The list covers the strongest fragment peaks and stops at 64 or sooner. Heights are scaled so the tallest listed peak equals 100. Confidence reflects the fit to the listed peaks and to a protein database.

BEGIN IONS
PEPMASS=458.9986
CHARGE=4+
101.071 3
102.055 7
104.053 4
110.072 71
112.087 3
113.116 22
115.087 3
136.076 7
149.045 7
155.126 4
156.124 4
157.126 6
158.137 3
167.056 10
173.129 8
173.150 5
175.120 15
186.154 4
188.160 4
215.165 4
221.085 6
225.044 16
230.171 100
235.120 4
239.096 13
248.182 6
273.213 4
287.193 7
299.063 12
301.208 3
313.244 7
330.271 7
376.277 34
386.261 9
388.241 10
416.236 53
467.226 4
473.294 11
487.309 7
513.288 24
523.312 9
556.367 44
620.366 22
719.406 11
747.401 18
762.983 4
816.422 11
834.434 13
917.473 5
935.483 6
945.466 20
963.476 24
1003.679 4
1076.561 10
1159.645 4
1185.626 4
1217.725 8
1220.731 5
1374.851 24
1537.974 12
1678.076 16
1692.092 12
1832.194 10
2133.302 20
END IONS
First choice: (+229.16)-GEPPHSELHPM(+15.99)K(+229.16)
Estimated confidence: 99%
Next best: none in contention
PTMs: a TMT 6/10/11-plex tag on the N-terminus, oxidation on M11 and a TMT 6/10/11-plex tag on K12
Molecular formula: C75[13C]8H131N19[15N]2O23S
Backbone bonds with an ion: 10 of 11
Order not fixed by the main ion series: P4-H5
Ion assignments:
102.06  imm(E)
104.05  imm(M)
110.07  imm(H)
230.17  whole tag
287.19  b1
376.28  y1
388.24  a2
416.24  b2
467.23  internal HSEL
513.29  b3
523.31  y2
556.37  y3-CH4SO
620.37  y3
719.41  a5
747.40  b5
816.42  b6-H2O
834.43  b6
935.48  a7
945.47  b7-H2O
963.48  b7
1076.56  b8
1159.65  y8-CH4SO

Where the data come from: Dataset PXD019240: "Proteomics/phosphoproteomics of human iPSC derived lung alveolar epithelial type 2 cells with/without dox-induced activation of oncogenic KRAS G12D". The sample is from Homo sapiens. The sample: strain: iPSC line with NKX2-1 GFP and SFTPC tdTomato reporters; material: iPSC-derived alveolar epithelial type 2 cells; genotype: doxycycline-inducible KRAS G12D in AAVS1; extract: whole proteome; tmt mix: doxycycline vs vehicle. For digestion, trypsin was used. Mass spectrometer used: Q Exactive HF-X. The peak lists were processed by MaxQuant, which moves fragments of known charge to their 1+ m/z.